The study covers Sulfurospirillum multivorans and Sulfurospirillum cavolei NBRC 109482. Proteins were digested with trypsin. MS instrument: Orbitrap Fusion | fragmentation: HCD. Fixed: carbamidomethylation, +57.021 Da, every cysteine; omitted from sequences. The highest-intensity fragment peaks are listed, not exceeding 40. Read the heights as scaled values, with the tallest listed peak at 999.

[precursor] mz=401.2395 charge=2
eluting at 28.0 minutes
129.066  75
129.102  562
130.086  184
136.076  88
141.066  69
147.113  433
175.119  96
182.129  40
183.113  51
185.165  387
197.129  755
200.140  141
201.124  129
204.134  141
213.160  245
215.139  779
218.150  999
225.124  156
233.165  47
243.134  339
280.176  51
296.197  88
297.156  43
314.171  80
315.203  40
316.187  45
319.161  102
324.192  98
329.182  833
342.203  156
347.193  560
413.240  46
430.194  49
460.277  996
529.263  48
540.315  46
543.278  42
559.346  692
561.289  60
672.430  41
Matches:
- ELVIEAK, probability 0.99
PTMs: none
Formula: C36H64N8O12
Monoisotopic mass: 800.4644 Da
Precursor mass error: +0.1 ppm
Intensity explained: 80%
Cleavages seen: 6 of 6
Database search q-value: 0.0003
Organism: Sulfurospirillum multivorans
Observed mass: 800.464 Da
Fragment ions:
129.066  75 unassigned
129.102  562 y1-H2O
130.086  184 y1-NH3
136.076  88 unassigned
141.066  69 unassigned
147.113  433 y1
175.119  96 unassigned
182.129  40 unassigned
183.113  51 unassigned
185.165  387 internal LV-CO
197.129  755 unassigned
200.140  141 y2-H2O
201.124  129 y2-NH3
204.134  141 unassigned
213.160  245 internal LV
215.139  779 a2
218.150  999 y2
225.124  156 b2-H2O
233.165  47 unassigned
243.134  339 b2
280.176  51 y5^2
296.197  88 unassigned
297.156  43 unassigned
314.171  80 internal IEA
315.203  40 unassigned
316.187  45 unassigned
319.161  102 unassigned
324.192  98 b3-H2O
329.182  833 y3-H2O
342.203  156 b3
347.193  560 y3
413.240  46 internal VIEA
430.194  49 unassigned
460.277  996 y4
529.263  48 unassigned
540.315  46 unassigned
543.278  42 unassigned
559.346  692 y5
561.289  60 unassigned
672.430  41 y6